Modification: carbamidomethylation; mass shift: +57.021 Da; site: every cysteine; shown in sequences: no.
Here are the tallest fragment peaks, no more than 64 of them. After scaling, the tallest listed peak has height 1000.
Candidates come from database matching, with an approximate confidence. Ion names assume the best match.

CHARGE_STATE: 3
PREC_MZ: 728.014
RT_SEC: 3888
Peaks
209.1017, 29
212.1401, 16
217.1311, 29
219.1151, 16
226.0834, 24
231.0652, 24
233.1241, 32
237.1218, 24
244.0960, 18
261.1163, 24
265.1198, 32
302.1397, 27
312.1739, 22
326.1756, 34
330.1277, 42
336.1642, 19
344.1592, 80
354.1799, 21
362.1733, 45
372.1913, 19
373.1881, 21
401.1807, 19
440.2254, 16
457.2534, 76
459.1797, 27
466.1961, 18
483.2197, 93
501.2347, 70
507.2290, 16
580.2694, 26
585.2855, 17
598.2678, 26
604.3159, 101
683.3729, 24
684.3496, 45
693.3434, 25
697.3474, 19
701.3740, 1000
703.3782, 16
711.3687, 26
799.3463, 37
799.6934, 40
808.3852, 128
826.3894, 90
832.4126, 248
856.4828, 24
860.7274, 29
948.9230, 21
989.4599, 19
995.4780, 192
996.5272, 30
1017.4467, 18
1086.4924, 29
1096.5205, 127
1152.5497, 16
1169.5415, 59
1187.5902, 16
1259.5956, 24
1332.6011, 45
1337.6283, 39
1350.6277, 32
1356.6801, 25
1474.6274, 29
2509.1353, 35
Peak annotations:
y5 457.2534
y6 604.3159
y7 701.3740
y8 832.4126
y9 995.4780
y10 1096.5205
y11 1259.5956
b2 244.0960
b3 372.1913
b4 501.2347
b6 711.3687
b7 826.3894
b9 1086.4924
b11 1350.6277
y5-NH3 440.2254
y7-NH3 684.3496
b2-H2O 226.0834
b3-H2O 354.1799
b4-H2O 483.2197
b5-H2O 580.2694
b6-H2O 693.3434
b7-H2O 808.3852
b10-H2O 1169.5415
b10-H2O^2 585.2855
b11-H2O 1332.6011
a6 683.3729
internal YT-CO 237.1218
internal YT 265.1198
internal PYT-H2O 344.1592
internal PYT 362.1733
internal PFGA 373.1881
Putative peptide: ENKEPIDPYTYMPFGAGPR
Chance of being right: 99%
Chemical formula: C99H144N24O30S | Calculated mass: 2181.0201 Da | Cleavages seen: 12 of 18 | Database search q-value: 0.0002 | Precursor neutral mass: 2181.020 Da

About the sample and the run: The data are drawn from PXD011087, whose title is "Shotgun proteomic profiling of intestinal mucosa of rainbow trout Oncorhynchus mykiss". Sample organism: Oncorhynchus mykiss. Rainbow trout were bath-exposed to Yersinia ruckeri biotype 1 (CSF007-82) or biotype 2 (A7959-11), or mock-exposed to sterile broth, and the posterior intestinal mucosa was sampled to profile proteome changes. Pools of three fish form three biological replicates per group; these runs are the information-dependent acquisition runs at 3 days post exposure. Sample details: material: posterior intestinal mucosa; treatment: Yersinia ruckeri biotype 2 (A7959-11) bath exposure; time: 3 days post exposure; extract: FASP tryptic digest. Digestion of the proteins employed trypsin. Tandem mass spectra were obtained on TripleTOF 5600.